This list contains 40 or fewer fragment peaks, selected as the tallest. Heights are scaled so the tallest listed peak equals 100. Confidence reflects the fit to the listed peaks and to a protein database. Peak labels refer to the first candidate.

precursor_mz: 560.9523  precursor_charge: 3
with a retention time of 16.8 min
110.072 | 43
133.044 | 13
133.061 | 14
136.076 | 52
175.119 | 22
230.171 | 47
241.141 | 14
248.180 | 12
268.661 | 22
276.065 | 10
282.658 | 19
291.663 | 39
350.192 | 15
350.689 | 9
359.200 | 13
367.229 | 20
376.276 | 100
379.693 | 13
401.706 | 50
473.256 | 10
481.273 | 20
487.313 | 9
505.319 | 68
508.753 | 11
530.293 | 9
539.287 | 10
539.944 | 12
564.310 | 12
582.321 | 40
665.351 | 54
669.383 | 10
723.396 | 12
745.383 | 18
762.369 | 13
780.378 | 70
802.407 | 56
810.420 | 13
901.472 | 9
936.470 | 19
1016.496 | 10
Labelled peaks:
376.276 y_1
505.319 y_2
665.351 y_3
780.378 y_4
936.470 y_6
367.229 b_1
481.273 b_2
241.141 b_2^2
582.321 b_3
291.663 b_3^2
745.383 b_4
802.407 b_5
401.706 b_5^2
901.472 b_6
1016.496 b_7
508.753 b_7^2
487.313 y_2-H2O
762.369 y_4-H2O
564.310 b_3-H2O
282.658 b_3-H2O^2
276.065 int(DC[Carbamidomethyl])
110.072 H immonium
133.044 C(cam) immonium
136.076 Y immonium
230.171 whole tag
Suggested sequence: [TMT6plex]-HNTYGVDC[Carbamidomethyl]EK[TMT6plex]
Reliability: firm
Modified residues: a TMT 6/10/11-plex tag on the N-terminus, carbamidomethylation on C8 and a TMT 6/10/11-plex tag on K10
Formula: C66[13C]8H115N17[15N]2O23S
Monoisotopic mass: 1679.8343 Da
Bonds covered: 9 of 9
From protein: Laminin subunit gamma-1 (Lamc1, F1MAA7)
Observed mass: 1679.835 Da
Residues the ladder does not order: none

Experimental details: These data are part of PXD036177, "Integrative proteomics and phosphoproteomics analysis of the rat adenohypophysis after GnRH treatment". Organism: Rattus norvegicus. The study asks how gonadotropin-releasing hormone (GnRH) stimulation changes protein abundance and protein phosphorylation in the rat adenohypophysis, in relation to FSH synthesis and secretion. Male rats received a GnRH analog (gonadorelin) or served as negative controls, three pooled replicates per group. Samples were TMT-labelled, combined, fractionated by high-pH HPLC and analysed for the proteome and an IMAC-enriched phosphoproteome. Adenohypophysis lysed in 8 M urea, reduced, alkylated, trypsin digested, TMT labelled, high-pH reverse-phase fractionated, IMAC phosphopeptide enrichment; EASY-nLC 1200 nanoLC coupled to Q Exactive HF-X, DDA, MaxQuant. Experimental condition: material: adenohypophysis; multiplexed conditions: negative control and GnRH (gonadorelin) treated. The proteins were cleaved with trypsin. How were the ions fragmented? By HCD.